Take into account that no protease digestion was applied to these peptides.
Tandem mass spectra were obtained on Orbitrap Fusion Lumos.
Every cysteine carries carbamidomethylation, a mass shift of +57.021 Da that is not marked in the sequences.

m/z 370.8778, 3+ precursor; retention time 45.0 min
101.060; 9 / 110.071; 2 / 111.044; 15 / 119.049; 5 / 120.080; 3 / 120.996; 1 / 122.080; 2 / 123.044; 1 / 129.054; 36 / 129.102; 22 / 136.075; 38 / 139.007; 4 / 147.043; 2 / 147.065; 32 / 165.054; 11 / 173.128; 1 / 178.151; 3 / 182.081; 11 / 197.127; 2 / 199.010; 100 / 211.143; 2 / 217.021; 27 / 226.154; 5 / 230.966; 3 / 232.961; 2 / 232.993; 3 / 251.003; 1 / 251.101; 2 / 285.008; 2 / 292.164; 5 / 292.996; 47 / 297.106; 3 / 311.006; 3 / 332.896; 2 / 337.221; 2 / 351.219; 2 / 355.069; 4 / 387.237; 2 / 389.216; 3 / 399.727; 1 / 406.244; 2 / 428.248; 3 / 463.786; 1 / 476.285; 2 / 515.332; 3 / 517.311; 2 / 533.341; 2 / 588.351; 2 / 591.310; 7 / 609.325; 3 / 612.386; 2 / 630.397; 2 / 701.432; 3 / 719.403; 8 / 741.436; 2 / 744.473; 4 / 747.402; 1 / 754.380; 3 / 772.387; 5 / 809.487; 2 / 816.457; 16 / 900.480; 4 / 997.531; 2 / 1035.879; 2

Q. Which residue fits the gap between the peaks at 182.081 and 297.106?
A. The gap comes to 115.025. The residue that fits is aspartate (D), residue mass 115.027.

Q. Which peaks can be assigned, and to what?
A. imm Y at 136.075 | y1 at 182.081 | y5-H2O at 591.310 | y6 at 772.387 | y7 at 900.480 | y2 at 297.106 | y6-H2O at 754.380 | y5 at 609.325 | b5-H2O at 612.386 | y8 at 997.531 | b2 at 211.143 | b5 at 630.397

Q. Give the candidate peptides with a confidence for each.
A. LPKYKLADY (0.98)

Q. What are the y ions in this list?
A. y1, y2, y5, y6, y7 and y8.

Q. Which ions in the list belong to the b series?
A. b2 and b5.

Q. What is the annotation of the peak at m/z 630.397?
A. The m/z 630.397 peak is b5, meaning the first 5 residues (LPKYK), charge 1+.

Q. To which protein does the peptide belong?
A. GRB10-interacting GYF protein 2 (GIGYF2, Q6Y7W6, Homo sapiens), residues 33 to 41.